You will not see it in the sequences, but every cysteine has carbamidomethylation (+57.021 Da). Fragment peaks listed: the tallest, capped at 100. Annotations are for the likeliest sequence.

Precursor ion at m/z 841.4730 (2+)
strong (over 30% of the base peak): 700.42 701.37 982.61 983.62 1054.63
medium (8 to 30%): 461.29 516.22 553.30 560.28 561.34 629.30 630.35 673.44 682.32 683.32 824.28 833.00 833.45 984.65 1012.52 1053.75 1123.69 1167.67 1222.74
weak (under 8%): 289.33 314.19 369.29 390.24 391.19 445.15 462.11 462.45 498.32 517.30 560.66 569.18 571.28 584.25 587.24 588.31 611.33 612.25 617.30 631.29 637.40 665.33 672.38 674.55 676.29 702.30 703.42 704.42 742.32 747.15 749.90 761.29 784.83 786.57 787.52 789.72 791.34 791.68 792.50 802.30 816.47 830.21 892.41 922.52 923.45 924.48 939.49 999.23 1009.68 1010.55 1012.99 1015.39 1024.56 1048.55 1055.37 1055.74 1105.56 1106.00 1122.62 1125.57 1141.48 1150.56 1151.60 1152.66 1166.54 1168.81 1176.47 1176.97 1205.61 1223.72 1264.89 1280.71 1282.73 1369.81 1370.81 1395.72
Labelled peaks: y3 +TNR = 390.24, y4 +A = 461.29, y5 +V = 560.28, y6 +I = 673.44, y7 +L = 786.57, y9 +PV = 982.61, y10 +A = 1053.75, b3 +ALE = 314.19, b5 +SD = 516.22, b6 +L = 629.30, b7 +A = 700.42, b10 +PVL = 1009.68, b11 +I = 1122.62, b5-H2O = 498.32, b6-H2O = 611.33, b7-H2O = 682.32, a7 = 672.38, precursor-NH3++ = 833.45, y4 iso1 = 462.11, b5 iso1 = 517.30, b6 iso1 = 630.35, y6 iso1 = 674.55
Candidate peptides:
- ALESDLAPVLIVATNR: 99%
Calculated monoisotopic mass: 1680.9410 Da; Error: -5.7 ppm; Cleavages seen: 9 of 15; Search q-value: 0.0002; From protein: RuvB-like helicase (AB1Y20_021979, A0AB34JHG6); Residues: 380-395; Measured neutral mass: 1680.931 Da; Order not shown by the fragments: A1-E3, S4-D5, P8-V9, T14-R16

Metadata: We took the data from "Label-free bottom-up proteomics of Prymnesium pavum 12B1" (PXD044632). This one is from Prymnesium parvum. Sample conditions: strain: 12B1; material: lyophilized cell pellet; extract: tryptic peptides (urea/SDS lysate). Peptides were generated by digestion with trypsin. Instrument: Orbitrap Fusion (fragmentation by CID). Fragments were measured at unit resolution, so match them within 0.5 m/z.